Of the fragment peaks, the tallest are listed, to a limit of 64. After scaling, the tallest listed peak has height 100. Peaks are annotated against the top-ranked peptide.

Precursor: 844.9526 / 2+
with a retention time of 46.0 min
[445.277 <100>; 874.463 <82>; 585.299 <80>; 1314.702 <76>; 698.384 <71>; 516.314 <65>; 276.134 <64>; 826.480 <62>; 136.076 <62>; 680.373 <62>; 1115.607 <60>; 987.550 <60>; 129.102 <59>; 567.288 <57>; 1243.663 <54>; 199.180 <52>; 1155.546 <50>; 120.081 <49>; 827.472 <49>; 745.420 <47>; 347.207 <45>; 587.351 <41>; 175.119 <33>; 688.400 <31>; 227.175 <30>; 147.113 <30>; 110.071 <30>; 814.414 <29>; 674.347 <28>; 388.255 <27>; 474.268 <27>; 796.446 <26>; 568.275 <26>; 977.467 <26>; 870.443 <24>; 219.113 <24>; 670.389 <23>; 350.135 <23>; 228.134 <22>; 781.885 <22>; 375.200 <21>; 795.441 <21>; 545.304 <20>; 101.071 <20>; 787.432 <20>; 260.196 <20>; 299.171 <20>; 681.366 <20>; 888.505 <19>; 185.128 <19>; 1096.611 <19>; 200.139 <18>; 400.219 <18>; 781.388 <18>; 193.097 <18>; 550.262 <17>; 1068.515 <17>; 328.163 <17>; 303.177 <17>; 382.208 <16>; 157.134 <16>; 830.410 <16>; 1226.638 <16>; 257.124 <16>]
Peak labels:
y1: 175.119
y2: 303.177
y4: 545.304
y5: 674.347
y6: 787.432
y7: 874.463
y8: 987.550
y9: 1115.607
y10: 1243.663
y11: 1314.702
b2: 219.113
b3: 276.134
b4: 375.200
y10-NH3: 1226.638
y12-H2O²⁺: 698.384
a4: 347.207
internal AGV: 228.134
internal VAQ: 299.171
internal AQQ: 328.163
imm. Q: 101.071
imm. F: 120.081
Interpretation: FAGVAQQLSIELEQR
Estimated confidence: 0.99
PTMs: none
Formula: C74H121N21O24
Cleavages seen: 12 of 14
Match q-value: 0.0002
Order not shown by the fragments: F1-A2, L12-E13

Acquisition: The proteins were cleaved with trypsin. Instrument: Orbitrap Exploris 480 (fragmentation by HCD).